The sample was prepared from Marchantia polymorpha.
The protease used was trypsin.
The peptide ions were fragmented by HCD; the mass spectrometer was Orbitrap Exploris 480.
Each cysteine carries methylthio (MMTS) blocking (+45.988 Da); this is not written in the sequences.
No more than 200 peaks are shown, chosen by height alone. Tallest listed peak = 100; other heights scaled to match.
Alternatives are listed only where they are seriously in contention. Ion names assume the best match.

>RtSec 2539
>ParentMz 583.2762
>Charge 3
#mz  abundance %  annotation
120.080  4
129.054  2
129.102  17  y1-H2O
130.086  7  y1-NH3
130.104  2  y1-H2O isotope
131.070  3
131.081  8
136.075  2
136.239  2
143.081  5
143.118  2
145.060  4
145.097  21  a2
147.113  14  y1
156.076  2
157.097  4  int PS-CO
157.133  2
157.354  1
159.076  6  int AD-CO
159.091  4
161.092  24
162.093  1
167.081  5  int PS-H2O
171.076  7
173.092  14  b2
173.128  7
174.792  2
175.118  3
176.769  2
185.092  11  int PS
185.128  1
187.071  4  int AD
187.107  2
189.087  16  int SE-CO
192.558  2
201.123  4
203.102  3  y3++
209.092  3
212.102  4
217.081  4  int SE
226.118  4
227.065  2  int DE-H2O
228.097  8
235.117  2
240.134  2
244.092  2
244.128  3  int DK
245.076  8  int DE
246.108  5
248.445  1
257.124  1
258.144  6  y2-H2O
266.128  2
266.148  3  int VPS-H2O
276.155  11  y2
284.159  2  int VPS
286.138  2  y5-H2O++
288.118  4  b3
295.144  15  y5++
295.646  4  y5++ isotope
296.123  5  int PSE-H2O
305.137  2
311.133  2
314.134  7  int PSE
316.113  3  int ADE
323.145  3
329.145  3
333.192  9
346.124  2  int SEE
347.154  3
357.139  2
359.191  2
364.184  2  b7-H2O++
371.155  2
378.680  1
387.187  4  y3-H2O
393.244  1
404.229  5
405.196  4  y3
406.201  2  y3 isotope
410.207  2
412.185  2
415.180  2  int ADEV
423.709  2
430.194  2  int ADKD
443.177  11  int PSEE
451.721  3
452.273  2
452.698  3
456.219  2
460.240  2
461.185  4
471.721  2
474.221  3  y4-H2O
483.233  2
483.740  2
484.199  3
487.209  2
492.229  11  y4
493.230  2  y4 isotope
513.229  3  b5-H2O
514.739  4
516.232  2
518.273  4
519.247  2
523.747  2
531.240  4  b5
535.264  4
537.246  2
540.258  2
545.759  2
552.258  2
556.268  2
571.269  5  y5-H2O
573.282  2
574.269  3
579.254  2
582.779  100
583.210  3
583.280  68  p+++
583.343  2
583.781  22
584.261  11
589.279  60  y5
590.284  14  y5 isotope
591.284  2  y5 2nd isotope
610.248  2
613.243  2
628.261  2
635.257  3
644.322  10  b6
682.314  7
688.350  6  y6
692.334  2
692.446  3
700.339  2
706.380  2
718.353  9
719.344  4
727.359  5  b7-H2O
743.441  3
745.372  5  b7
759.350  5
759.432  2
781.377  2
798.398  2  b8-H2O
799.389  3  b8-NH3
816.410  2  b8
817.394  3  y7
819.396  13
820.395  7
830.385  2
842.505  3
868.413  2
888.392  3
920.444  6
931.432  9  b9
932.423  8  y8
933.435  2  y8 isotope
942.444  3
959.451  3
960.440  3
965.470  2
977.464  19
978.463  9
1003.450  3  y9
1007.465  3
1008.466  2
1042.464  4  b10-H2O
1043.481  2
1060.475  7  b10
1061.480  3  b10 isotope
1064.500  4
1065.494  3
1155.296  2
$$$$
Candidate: TADKDLTADEVPSEEK, 99%
Modified residues: none; Formula: C72H118N18O32; Calculated mass: 1746.8160 Da; Error: -5.2 ppm; Intensity explained: 48%; Cleavages seen: 13 of 15; Protein: Uncharacterized protein (AXG93_2381s1380, A0A176VQ56); Location: 2578-2593; Taxon: Marchantia polymorpha; Specificity: one end was not made by the enzyme; Order not shown by the fragments: T1-A2, K4-D5